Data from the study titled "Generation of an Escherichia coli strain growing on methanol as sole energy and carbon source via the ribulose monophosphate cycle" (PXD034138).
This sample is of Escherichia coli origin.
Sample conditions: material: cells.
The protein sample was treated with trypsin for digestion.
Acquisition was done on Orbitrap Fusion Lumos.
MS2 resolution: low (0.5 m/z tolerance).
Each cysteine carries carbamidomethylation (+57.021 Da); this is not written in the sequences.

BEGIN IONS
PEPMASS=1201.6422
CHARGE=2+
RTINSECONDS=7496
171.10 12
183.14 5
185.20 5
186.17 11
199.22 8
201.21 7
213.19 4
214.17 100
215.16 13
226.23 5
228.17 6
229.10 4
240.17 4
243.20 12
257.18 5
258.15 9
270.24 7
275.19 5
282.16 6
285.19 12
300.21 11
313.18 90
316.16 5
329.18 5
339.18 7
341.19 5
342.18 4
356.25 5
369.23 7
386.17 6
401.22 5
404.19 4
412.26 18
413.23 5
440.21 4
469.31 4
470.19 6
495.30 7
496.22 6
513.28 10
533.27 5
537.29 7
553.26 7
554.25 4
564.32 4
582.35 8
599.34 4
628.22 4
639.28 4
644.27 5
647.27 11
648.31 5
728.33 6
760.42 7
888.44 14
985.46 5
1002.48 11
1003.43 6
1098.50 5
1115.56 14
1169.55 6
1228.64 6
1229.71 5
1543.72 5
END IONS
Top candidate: (carb)-AVVVTSGTTSEVLLNKLNEEQK 0.90
PTMs: carbamylation on the N-terminus
Theoretical neutral mass: 2401.2700 Da
Precursor error: -0.1 ppm
Bond coverage: 14 of 21
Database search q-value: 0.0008
Source protein: Glutamate/aspartate import solute-binding protein (gltI, P37902)
Position in protein: 155-176
Organism: Escherichia coli
Observed mass: 2401.270 Da
Assigned peaks: {"186.17": "a2", "214.17": "b2", "257.18": "y2-H2O", "258.15": "y2-NH3", "275.19": "y2", "285.19": "a3", "313.18": "b3", "386.17": "y3-H2O", "404.19": "y3", "412.26": "b4", "413.23": "b4 iso1", "495.30": "b5-H2O", "513.28": "b5", "533.27": "y4", "582.35": "b6-H2O", "639.28": "b7-H2O", "647.27": "y5", "648.31": "y5 iso1", "760.42": "y6", "888.44": "y7", "985.46": "y8-NH3", "1002.48": "y8", "1003.43": "y8 iso1", "1098.50": "y9-NH3", "1115.56": "y9", "1228.64": "y10", "1229.71": "y10 iso1", "1543.72": "y13"}